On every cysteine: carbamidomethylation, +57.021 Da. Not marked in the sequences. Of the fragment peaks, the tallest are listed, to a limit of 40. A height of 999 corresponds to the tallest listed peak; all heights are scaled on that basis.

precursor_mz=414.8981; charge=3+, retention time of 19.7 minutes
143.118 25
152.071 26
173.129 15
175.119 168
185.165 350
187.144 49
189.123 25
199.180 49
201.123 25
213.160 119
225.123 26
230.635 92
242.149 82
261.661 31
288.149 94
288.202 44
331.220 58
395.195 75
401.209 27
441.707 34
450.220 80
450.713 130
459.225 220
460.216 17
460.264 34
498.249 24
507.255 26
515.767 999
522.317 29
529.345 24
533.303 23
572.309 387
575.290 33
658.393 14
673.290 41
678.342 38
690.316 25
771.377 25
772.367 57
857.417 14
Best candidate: VLLQVDDERR
Estimated confidence: 0.99
Competing matches: none in contention
Formula: C52H91N17O18
Calculated mass: 1241.6728 Da
Bond coverage: 9 of 9
Protein: Myosin-9 (MYH9, P35579)
Organism: Homo sapiens
Neutral mass: 1241.672 Da
Annotated peaks: 175.119 -> y1, 185.165 -> a2, 213.160 -> b2, 230.635 -> y3²⁺, 242.149 -> LQ internal, 288.149 -> y4²⁺, 331.220 -> y2, 395.195 -> y6²⁺, 450.220 -> y7-H2O²⁺, 450.713 -> y7-NH3²⁺, 459.225 -> y7²⁺, 460.264 -> y3, 507.255 -> y8-NH3²⁺, 515.767 -> y8²⁺, 572.309 -> y9²⁺, 575.290 -> y4, 673.290 -> y5-NH3, 690.316 -> y5, 771.377 -> y6-H2O

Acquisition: The sample was obtained from Homo sapiens. The sample: run type: fraction series; strain: Jurkat; material: cell lysate; extract: ubiquitinated peptides (COFRADIC enrichment); method: Q Exactive. Note that fragmentation was by HCD.